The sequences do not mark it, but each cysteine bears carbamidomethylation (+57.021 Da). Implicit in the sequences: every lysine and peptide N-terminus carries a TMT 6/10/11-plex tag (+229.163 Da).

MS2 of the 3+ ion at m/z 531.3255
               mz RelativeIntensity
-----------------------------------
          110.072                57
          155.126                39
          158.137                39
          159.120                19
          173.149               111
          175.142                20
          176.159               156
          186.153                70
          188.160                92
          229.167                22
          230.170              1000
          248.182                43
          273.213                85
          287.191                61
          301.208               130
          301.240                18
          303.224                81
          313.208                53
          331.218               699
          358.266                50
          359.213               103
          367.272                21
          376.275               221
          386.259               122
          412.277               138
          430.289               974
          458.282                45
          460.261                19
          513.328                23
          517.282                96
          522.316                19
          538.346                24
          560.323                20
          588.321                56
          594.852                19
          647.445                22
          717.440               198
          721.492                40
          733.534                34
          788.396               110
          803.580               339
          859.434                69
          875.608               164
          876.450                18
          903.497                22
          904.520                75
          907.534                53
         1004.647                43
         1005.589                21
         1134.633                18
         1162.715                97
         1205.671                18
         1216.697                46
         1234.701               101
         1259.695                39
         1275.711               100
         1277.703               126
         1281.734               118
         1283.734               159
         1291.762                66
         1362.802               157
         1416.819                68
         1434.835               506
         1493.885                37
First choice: AESAEAAKK [high]
Elemental formula: C61[13C]12H125N14[15N]3O21
Error: -0.2 ppm
Backbone bonds with an ion: 8 of 8
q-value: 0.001
From protein: Guanylate-binding protein 2 (GBP2, P32456)
Protein positions: 494-502
Observed mass: 1590.955 Da
Order taken from the database: none
Fragment assignments: cleaved tag (230.170) | y1 (376.275) | y4 (875.608) | b1 (301.208) | b6 (788.396) | y7 (1162.715) | b3 (517.282) | a1 (273.213) | b7 (859.434) | y8 (1291.762) | b4 (588.321) | y1-H2O (358.266) | b8 (1216.697) | y5 (1004.647) | y2 (733.534) | y6^2+ (538.346) | y2^2+ (367.272) | a4 (560.323)

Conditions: Species sampled: Homo sapiens. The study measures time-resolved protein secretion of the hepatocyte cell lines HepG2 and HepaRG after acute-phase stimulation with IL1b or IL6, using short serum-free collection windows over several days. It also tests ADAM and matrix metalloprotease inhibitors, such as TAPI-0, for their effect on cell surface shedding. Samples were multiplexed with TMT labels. Sample details: material: secretome (cell culture supernatant). The digestion used trypsin. Recorded on Q Exactive.